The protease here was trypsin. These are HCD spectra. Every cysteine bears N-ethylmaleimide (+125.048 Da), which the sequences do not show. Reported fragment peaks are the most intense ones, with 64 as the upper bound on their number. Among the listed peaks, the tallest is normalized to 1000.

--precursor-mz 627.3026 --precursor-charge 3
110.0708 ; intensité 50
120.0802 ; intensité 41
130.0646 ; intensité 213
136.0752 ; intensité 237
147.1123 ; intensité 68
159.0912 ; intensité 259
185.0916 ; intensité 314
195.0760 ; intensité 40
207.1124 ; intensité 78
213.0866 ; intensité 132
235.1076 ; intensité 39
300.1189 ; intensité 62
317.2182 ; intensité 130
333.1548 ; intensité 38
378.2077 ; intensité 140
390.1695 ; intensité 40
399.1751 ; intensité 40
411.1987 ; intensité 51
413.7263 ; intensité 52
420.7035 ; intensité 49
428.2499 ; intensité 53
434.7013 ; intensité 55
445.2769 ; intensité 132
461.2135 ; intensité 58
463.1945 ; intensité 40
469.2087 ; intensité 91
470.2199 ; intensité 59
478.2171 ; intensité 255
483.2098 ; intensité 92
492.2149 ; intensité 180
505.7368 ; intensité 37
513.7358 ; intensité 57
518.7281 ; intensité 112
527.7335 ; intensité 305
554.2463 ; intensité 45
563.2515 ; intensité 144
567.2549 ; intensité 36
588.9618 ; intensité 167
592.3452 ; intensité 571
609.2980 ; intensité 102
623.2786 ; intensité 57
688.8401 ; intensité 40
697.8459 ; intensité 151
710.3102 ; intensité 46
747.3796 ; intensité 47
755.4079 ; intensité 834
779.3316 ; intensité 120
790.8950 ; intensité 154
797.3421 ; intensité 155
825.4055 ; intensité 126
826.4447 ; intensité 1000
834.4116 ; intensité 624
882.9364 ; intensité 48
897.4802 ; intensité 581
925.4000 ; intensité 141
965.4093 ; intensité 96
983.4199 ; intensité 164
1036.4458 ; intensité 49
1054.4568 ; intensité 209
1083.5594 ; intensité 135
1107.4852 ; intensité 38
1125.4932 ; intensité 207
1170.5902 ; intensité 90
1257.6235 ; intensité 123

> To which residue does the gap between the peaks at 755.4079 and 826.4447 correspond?
Measured gap 71.0368 versus residue mass 71.0371: a match to alanine (A).

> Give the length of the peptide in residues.
Number of residues: 17.

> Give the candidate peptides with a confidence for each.
DPSSVHSSWAAYFQGLK (0.99)

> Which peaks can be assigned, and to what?
110.0708 = imm H, 120.0802 = imm F, 136.0752 = imm Y, 147.1123 = y1, 159.0912 = imm W, 185.0916 = a2, 195.0760 = b2-H2O, 207.1124 = internal AY-CO, 213.0866 = b2, 235.1076 = internal AY, 300.1189 = b3, 317.2182 = y3, 333.1548 = internal FQG, 378.2077 = y6++, 390.1695 = b8-H2O++, 399.1751 = b8++, 411.1987 = internal SSVH, 413.7263 = y7++, 428.2499 = y4-NH3, 445.2769 = y4, 483.2098 = b9-H2O++, 492.2149 = b9++, 518.7281 = b10-H2O++, 527.7335 = b10++, 554.2463 = b11-H2O++, 563.2515 = b11++, 588.9618 = y16+++, 592.3452 = y5, 623.2786 = b6, 688.8401 = y12-H2O++, 697.8459 = y12++, 710.3102 = b7, 747.3796 = y13++, 755.4079 = y6, 779.3316 = b8-H2O, 790.8950 = y14++, 797.3421 = b8, 825.4055 = y15-H2O++, 826.4447 = y7, 834.4116 = y15++, 882.9364 = y16++, 897.4802 = y8, 965.4093 = b9-H2O, 983.4199 = b9, 1036.4458 = b10-H2O, 1054.4568 = b10, 1083.5594 = y9, 1107.4852 = b11-H2O, 1125.4932 = b11, 1170.5902 = y10, 1257.6235 = y11